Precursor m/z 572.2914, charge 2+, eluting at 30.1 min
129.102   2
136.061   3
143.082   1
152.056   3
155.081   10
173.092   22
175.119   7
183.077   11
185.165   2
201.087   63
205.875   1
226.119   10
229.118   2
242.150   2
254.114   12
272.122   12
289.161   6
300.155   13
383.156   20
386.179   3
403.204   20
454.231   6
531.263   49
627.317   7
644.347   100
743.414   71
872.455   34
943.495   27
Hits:
1. EAAEVLQNNR: firm, 99%
Formula: C46H78N16O18 | Monoisotopic mass: 1142.5680 Da | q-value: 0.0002 | Protein: NEDD8-conjugating enzyme Ubc12 (UBE2M, P61081) | Taxon: Homo sapiens | Residues whose order the peaks leave open: E1-A2
Annotation:
644.347,y5+
743.414,y6+
201.087,b2+
531.263,y4+
872.455,y7+
943.495,y8+
173.092,a2+
403.204,y3+
383.156,b4-H2O+
300.155,AEV internal
254.114,b3-H2O+
272.122,b3+
183.077,b2-H2O+
175.119,y1+
627.317,y5-NH3+
289.161,y2+
386.179,y3-NH3+
242.150,LQ internal
229.118,EV internal
143.082,AA internal

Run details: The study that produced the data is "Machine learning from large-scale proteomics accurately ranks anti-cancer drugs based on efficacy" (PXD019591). organism=Homo sapiens. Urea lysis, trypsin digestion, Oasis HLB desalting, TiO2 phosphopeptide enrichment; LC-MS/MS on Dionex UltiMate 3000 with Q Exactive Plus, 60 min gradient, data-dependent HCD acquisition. Recorded for this sample: material: cancer cell line. Proteins were subjected to digestion with trypsin. Data acquired on Q Exactive Plus.